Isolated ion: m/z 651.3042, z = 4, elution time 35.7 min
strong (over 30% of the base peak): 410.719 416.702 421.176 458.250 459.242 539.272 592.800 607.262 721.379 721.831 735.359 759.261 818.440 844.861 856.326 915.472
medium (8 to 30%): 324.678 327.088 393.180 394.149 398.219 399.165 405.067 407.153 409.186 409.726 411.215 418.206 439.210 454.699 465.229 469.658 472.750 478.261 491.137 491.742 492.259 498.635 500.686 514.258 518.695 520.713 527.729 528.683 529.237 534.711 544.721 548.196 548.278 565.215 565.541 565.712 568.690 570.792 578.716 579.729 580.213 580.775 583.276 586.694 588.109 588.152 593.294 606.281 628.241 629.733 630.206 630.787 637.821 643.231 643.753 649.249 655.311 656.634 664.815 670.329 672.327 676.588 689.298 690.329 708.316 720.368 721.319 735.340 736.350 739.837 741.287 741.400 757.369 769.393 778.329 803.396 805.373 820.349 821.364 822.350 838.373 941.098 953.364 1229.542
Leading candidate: (-18.01)-ETAHWKPPPWNDMDPPKDTMVK
Probability: 35%
Fragment matches:
409.726: y7^2
416.702: b7^2
421.176: b4
458.250: y8^2
465.229: b8^2
478.261: y4
593.294: y5
607.262: b5
655.311: b11-NH3^2
721.319: b12^2
721.379: y6
735.359: b6
778.329: b13-NH3^2
818.440: y7

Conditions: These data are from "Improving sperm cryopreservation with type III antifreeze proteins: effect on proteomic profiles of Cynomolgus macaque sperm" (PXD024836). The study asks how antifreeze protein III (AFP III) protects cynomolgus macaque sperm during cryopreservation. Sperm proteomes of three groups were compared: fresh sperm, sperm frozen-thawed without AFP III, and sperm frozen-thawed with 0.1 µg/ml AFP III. Recorded for this sample: organism: Macaca fascicularis; material: sperm. Peptides were produced with trypsin as the protease. Mass spectrometer used: timsTOF Pro.